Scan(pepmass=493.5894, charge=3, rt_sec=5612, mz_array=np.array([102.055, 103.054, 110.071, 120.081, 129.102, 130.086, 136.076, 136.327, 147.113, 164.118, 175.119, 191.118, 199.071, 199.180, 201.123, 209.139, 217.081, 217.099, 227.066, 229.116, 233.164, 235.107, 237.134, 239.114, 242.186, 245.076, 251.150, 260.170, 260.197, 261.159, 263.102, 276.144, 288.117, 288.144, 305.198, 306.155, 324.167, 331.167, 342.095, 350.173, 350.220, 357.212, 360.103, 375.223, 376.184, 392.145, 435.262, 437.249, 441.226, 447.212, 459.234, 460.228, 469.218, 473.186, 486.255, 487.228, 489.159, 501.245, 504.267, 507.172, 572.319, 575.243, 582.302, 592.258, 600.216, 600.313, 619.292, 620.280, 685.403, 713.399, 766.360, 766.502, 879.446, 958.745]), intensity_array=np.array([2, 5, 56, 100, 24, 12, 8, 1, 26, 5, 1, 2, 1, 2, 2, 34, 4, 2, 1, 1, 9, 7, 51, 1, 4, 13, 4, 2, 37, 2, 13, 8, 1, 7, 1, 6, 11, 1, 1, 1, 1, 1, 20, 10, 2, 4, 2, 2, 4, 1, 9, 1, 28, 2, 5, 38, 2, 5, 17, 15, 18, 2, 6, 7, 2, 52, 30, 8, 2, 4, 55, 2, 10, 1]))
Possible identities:
- HVSYIIFDEDLK	very high, 99%
Chemical formula: C69H103N15O21 | Mass error: +0.7 ppm | Share of listed intensity explained: 90% | Protein match: Proline--tRNA ligase (proS, P56124) | Position in protein: 349-360 | Organism: Helicobacter pylori
Ions assigned: 102.055 = immonium E, 110.071 = immonium H, 120.081 = immonium F, 129.102 = y(1)-H2O, 130.086 = y(1)-NH3, 136.076 = immonium Y, 147.113 = y(1), 201.123 = internal-DL-CO, 209.139 = a(2), 217.081 = internal-DE-CO, 227.066 = internal-DE-H2O, 229.116 = internal-DL, 233.164 = internal-IF-CO, 235.107 = internal-FD-CO, 237.134 = b(2), 242.186 = y(2)-H2O, 245.076 = internal-DE, 260.197 = y(2), 261.159 = internal-IF, 263.102 = internal-FD, 306.155 = b(3)-H2O, 324.167 = b(3), 342.095 = internal-DED-H2O, 350.173 = internal-VSY, 357.212 = y(3)-H2O, 360.103 = internal-DED, 375.223 = y(3), 376.184 = internal-IFD, 392.145 = internal-FDE, 459.234 = a(4), 469.218 = b(4)-H2O, 473.186 = internal-DEDL, 486.255 = y(4)-H2O, 487.228 = b(4), 504.267 = y(4), 507.172 = internal-FDED, 572.319 = a(5), 582.302 = b(5)-H2O, 600.313 = b(5), 619.292 = y(5), 685.403 = a(6), 713.399 = b(6), 766.360 = y(6), 879.446 = y(7)

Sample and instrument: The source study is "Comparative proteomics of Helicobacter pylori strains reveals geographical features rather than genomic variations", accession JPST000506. Recorded for this sample: organism: Helicobacter pylori. The proteins underwent trypsin digestion.